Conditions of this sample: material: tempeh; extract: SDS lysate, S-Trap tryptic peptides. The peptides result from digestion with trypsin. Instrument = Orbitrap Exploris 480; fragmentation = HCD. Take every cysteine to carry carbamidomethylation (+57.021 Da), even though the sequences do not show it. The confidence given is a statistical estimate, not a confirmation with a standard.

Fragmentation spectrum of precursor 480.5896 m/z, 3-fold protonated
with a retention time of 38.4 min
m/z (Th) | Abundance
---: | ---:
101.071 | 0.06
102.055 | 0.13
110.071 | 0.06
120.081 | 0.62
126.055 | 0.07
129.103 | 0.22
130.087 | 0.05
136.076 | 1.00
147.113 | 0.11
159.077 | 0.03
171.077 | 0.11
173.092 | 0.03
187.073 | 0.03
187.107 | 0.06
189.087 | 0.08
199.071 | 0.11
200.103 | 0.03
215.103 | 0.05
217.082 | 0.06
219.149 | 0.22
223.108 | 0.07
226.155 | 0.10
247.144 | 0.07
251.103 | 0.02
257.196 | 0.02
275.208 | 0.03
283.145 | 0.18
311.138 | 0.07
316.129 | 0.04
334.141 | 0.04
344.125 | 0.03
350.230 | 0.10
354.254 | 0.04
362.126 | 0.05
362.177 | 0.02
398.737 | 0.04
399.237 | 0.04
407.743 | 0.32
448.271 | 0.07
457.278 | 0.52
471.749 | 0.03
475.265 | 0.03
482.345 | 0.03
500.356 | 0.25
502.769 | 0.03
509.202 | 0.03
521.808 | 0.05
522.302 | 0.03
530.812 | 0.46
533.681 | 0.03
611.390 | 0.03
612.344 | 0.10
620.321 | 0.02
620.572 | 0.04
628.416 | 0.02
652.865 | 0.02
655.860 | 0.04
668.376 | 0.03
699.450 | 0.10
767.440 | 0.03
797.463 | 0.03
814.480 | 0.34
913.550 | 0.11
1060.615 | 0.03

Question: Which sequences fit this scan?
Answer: ESYFVDAQPKKK (confident, 99%)

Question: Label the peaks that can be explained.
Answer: {"147.113": "y1", "275.208": "y2", "500.356": "y4", "628.416": "y5", "699.450": "y6", "350.230": "y6++", "814.480": "y7", "407.743": "y7++", "913.550": "y8", "457.278": "y8++", "1060.615": "y9", "530.812": "y9++", "612.344": "y10++", "655.860": "y11++", "217.082": "b2", "129.103": "y1-H2O", "130.087": "y1-NH3", "257.196": "y2-H2O", "482.345": "y4-H2O", "611.390": "y5-NH3", "398.737": "y7-H2O++", "448.271": "y8-H2O++", "521.808": "y9-H2O++", "522.302": "y9-NH3++", "199.071": "b2-H2O", "509.202": "b4-H2O", "102.055": "a1", "189.087": "a2", "159.077": "internal-DA-CO", "187.073": "internal-DA", "187.107": "internal-VD-CO", "200.103": "internal-AQ", "215.103": "internal-VD", "219.149": "internal-FV-CO", "223.108": "internal-SY-CO", "226.155": "internal-PK", "247.144": "internal-FV", "251.103": "internal-SY", "283.145": "internal-YF-CO", "311.138": "internal-YF", "101.071": "imm(Q)", "120.081": "imm(F)", "136.076": "imm(Y)"}

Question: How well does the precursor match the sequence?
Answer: A theoretical m/z of 480.5892 puts the error at +0.9 ppm.

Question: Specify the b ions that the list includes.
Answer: b2.

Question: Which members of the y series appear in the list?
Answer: y1, y2, y4, y5, y6, y7, y8, y9, y10 and y11.